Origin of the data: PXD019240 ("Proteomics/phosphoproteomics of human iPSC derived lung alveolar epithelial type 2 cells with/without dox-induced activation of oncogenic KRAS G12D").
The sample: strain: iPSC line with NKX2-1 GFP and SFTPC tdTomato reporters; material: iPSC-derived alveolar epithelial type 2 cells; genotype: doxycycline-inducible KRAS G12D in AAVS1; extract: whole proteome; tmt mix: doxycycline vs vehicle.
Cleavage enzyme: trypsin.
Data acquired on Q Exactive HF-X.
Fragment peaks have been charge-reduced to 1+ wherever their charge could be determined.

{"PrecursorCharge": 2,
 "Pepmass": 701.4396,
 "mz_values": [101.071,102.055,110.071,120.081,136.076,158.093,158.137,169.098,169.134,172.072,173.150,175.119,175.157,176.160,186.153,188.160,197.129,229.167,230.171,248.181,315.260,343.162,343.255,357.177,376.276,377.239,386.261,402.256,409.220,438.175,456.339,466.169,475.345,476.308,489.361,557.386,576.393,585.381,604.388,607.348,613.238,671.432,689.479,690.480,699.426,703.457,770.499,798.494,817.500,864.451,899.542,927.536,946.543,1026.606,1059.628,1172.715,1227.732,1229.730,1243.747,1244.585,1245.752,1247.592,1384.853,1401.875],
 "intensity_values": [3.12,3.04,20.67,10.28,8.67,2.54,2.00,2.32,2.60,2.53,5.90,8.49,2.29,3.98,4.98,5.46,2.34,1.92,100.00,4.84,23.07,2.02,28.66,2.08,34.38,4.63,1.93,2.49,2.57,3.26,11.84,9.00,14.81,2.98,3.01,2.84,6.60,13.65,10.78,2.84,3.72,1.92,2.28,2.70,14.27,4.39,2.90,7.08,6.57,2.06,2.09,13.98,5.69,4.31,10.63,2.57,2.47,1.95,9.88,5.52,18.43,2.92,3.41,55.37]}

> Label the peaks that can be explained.
- 376.28: y1 +K[+229.1629]
- 475.35: y2 +V
- 604.39: y3 +E
- 703.46: y4 +V
- 817.50: y5 +N
- 946.54: y6 +E
- 1059.63: y7 +L
- 343.26: b1 +[+229.1629]-I
- 456.34: b2 +L
- 585.38: b3 +E
- 699.43: b4 +N
- 798.49: b5 +V
- 927.54: b6 +E
- 1026.61: b7 +V
- 315.26: a1
- 557.39: a3
- 671.43: a4
- 770.50: a5
- 899.54: a6
- 1401.88: precursor
- 343.16: ENV internal
- 357.18: LEN internal
- 102.06: imm(E)
- 230.17: cleaved tag

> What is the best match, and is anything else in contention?
#1 [+229.1629]-ILENVEVK[+229.1629], almost certain

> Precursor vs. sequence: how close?
Calculated m/z 701.4395 implies an error of +0.1 ppm.

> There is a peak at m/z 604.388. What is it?
m/z 604.388, ion y3, the last 3 residues (EVK), charge 1+.

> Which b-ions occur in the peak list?
b1, b2, b3, b4, b5, b6 and b7.

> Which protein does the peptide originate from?
Peptidyl-prolyl cis-trans isomerase D (PPID, Q08752), residues 161 to 168.